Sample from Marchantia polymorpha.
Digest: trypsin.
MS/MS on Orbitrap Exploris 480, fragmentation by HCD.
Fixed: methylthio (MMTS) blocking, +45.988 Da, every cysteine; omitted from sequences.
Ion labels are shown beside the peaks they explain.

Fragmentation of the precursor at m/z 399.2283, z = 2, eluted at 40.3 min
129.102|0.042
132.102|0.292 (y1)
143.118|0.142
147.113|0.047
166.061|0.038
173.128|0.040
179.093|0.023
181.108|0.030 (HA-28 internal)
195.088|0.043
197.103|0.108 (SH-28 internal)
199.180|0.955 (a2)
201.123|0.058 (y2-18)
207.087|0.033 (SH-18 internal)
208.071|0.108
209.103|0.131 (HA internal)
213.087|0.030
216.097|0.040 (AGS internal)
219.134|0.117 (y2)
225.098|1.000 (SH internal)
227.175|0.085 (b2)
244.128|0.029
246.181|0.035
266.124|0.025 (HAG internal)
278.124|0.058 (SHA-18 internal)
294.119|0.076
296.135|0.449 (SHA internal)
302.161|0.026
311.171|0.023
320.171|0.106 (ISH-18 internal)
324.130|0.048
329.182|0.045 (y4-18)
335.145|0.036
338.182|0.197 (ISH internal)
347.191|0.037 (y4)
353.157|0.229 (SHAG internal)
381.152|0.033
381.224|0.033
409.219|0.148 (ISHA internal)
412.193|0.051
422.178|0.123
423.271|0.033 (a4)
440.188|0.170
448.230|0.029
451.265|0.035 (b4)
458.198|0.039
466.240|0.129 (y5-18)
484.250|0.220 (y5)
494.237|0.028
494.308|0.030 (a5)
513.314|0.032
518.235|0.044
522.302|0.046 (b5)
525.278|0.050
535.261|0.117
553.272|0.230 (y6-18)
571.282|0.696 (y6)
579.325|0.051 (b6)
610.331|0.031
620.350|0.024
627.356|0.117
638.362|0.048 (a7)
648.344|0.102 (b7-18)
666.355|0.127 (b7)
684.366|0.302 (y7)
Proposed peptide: LISHAGSL, probability 99%
Mods: none
Formula: C35H60N10O11
Theoretical neutral mass: 796.4443 Da
Share of listed intensity explained: 78%
Bonds covered: 7 of 7
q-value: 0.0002
Taxon: Marchantia polymorpha
Neutral mass: 796.442 Da
Specificity: one end was not made by the enzyme
Stretches of unproven order: none